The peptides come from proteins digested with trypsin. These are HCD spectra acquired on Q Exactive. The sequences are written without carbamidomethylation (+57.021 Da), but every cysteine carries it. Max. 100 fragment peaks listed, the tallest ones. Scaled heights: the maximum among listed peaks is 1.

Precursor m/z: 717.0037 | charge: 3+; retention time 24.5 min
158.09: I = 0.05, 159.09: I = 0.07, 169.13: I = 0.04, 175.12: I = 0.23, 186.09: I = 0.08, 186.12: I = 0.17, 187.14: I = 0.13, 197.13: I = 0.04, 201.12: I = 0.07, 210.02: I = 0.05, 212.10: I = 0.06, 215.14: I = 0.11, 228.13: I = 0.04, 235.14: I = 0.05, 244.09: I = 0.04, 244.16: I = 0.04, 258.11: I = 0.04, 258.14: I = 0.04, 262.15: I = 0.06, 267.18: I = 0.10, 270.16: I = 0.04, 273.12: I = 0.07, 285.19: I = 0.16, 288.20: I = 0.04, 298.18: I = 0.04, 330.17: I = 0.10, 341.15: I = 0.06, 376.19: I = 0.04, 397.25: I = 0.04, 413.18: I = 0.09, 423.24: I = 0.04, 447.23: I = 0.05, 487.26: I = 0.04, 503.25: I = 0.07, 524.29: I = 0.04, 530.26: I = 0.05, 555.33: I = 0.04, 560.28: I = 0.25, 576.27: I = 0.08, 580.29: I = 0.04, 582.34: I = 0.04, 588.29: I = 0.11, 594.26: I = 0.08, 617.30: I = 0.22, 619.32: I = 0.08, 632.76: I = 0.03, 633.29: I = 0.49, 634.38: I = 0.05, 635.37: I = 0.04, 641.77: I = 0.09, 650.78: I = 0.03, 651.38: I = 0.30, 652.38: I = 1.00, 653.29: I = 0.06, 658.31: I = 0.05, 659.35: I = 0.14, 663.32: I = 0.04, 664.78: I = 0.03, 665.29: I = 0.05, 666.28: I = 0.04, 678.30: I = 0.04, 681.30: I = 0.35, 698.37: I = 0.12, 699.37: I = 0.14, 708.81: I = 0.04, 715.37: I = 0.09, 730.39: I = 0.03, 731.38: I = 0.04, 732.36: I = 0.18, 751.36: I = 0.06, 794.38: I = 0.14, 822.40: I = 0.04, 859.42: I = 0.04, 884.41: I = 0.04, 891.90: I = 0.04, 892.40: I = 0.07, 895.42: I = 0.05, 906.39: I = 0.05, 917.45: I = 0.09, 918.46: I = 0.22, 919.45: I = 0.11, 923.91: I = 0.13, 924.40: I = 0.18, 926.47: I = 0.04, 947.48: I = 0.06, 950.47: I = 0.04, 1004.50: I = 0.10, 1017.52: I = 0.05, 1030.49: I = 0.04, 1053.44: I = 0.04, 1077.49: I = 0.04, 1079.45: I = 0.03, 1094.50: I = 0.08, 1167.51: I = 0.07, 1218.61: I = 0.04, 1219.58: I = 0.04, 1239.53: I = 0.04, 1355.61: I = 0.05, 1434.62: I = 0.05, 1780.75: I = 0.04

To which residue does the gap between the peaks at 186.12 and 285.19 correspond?
A gap of 99.07 fits valine (V), residue mass 99.07.

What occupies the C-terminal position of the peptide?
The residue is arginine (R).

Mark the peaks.
175.12 → y1
262.15 → y2
376.19 → y3
447.23 → y4
594.26 → y5
681.30 → y6
341.15 → y6^2
794.38 → y7
1434.62 → y13
186.12 → b2
285.19 → b3
487.26 → b4
715.37 → b6
926.47 → b8
1355.61 → b12
678.30 → b12^2
158.09 → y1-17
530.26 → y5-64
617.30 → y6-64
859.42 → y8-64
906.39 → y8-17
1030.49 → y10-64
708.81 → y13-18^2
923.91 → y16-18^2
924.40 → y16-17^2
267.18 → b3-18
582.34 → b5-18
273.12 → internal-ANS
330.17 → internal-EIS
159.09 → immonium W

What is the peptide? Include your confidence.
#1 GKVW[Oxidation]LDPNEGNEISM[Oxidation]ANSR: probable, 90%

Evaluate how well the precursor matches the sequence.
m/z calculated: 717.0041. Resulting error: -0.6 ppm.

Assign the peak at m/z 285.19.
The ion b3 gives the peak at m/z 285.19; it corresponds to the first 3 residues (GKV), charge 1+.

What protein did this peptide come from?
Ribosomal protein L19 (LOC104224431, A0A1U7WJF7, Nicotiana sylvestris), residues 20 to 38 (shared; other genes: 5).